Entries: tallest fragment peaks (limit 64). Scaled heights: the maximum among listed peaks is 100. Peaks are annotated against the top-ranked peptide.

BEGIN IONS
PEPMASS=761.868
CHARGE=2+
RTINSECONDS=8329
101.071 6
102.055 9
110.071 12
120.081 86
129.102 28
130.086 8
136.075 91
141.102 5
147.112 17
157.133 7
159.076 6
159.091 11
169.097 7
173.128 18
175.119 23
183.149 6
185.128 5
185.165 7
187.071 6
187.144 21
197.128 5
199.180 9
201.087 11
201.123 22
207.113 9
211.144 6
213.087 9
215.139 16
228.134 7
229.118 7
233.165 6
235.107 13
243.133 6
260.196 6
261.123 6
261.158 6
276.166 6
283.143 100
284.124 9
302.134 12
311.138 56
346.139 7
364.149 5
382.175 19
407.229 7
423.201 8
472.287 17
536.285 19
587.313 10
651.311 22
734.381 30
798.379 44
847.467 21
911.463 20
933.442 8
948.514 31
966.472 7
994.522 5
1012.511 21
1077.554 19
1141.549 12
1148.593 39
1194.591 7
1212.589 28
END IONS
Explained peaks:
| m/z | ion |
|---|---|
| 175.12 | y1 +R |
| 276.17 | y2 +T |
| 423.20 | y3 +M[+15.9949] |
| 536.29 | y4 +L |
| 651.31 | y5 +D |
| 798.38 | y6 +F |
| 911.46 | y7 +L |
| 1012.51 | y8 +T |
| 1141.55 | y9 +E |
| 1212.59 | y10 +A |
| 311.14 | b2 +FY |
| 382.18 | b3 +A |
| 472.29 | y4-CH4SO |
| 587.31 | y5-CH4SO |
| 734.38 | y6-CH4SO |
| 847.47 | y7-CH4SO |
| 948.51 | y8-CH4SO |
| 1077.55 | y9-CH4SO |
| 1148.59 | y10-CH4SO |
| 283.14 | a2 |
| 187.14 | TL-CO internal |
| 197.13 | TL-H2O internal |
| 201.09 | AE internal |
| 201.12 | DL-CO internal |
| 207.11 | YA-CO internal |
| 215.14 | TL internal |
| 229.12 | DL internal |
| 233.17 | LF-CO internal |
| 235.11 | YA internal |
| 261.16 | LF internal |
| 284.12 | AET-H2O internal |
| 302.13 | AET internal |
| 346.14 | YAE-H2O internal |
| 364.15 | YAE internal |
| 102.06 | imm(E) |
| 120.08 | imm(F) |
| 136.08 | imm(Y) |
First choice: FYAETLFDLM[+15.9949]TR, 99%
Modified residues: oxidation on M10 | Calculated monoisotopic mass: 1521.7174 Da | Intensity explained: 79% | Bond coverage: 10 of 11 | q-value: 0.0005 | Order not shown by the fragments: F1-Y2

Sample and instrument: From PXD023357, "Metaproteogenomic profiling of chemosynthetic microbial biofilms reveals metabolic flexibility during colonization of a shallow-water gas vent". Recorded for this sample: organism: microbial mat metagenome (Epsilon- and Gammaproteobacteria); material: filamentous microbial biofilm; setting: shallow-water marine gas vent, about 3 m depth; extract: total protein, Laemmli buffer and urea, in-gel trypsin digest; method: label-free nanoLC-MS/MS, C18, Q Exactive HF, data-dependent acquisition. Digestion enzyme: trypsin.